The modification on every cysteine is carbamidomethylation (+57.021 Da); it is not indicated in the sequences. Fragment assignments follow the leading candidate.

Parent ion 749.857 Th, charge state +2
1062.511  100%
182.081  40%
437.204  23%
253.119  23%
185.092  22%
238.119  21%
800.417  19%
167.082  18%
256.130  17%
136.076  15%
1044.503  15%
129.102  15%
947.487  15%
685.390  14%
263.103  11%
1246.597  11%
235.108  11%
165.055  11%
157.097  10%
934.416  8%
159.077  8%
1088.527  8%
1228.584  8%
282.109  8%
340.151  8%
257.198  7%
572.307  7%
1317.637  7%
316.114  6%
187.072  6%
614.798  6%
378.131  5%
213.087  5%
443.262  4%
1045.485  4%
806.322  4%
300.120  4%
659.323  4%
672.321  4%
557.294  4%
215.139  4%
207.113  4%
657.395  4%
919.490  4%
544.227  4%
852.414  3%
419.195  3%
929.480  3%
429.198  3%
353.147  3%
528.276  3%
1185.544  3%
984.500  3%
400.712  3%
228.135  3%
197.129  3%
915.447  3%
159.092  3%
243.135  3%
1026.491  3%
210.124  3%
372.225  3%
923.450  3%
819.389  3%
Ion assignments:
- y1 +Y, 182.08
- y2 +A, 253.12
- y3 +S, 340.15
- y4 +P, 437.20
- b2 +KK, 257.20
- b4 +GE, 443.26
- b5 +E, 572.31
- b6 +L, 685.39
- b7 +D, 800.42
- b7²⁺, 400.71
- b8 +F, 947.49
- b9 +D, 1062.51
- b11 +PS, 1246.60
- b12 +A, 1317.64
- b12²⁺, 659.32
- y2-H2O, 235.11
- y4-H2O, 419.20
- b8-H2O, 929.48
- b9-H2O, 1044.50
- b9-NH3, 1045.49
- b11-H2O, 1228.58
- b11-H2O²⁺, 614.80
- a6, 657.40
- a8, 919.49
- int(PS-CO), 157.10
- int(SA), 159.08
- int(PS-H2O), 167.08
- int(PS), 185.09
- int(GE), 187.07
- int(DP), 213.09
- int(EL-CO), 215.14
- int(PSA-H2O), 238.12
- int(EL), 243.14
- int(PSA), 256.13
- int(DF), 263.10
- int(DPS-H2O), 282.11
- int(DPS), 300.12
- int(GEE), 316.11
- int(DFD), 378.13
- int(GEEL), 429.20
- imm. Y, 136.08
Peptide call: KKGEELDFDPSAY (confidence 0.99)
Modified residues: none | Theoretical neutral mass: 1497.6987 Da | Matched intensity: 83% | Backbone bonds with an ion: 10 of 12 | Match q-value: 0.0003 | Order taken from the database: G3-E4

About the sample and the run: The sample was prepared from Caenorhabditis elegans. Sample conditions: strain: syp-4::ha(ie29); gfp::cosa-1(meIs8); genotype: HA-tagged SYP-4, GFP-tagged COSA-1; material: meiotic nuclei from germline; time: young adult (48 hours after L1); medium: peptone-enriched nematode growth medium with E. coli OP50; treatment: bait: anti-HA antibody (SYP-4::HA); extract: anti-HA immunoprecipitation, in-gel digestion. Proteins were subjected to digestion with chymotrypsin.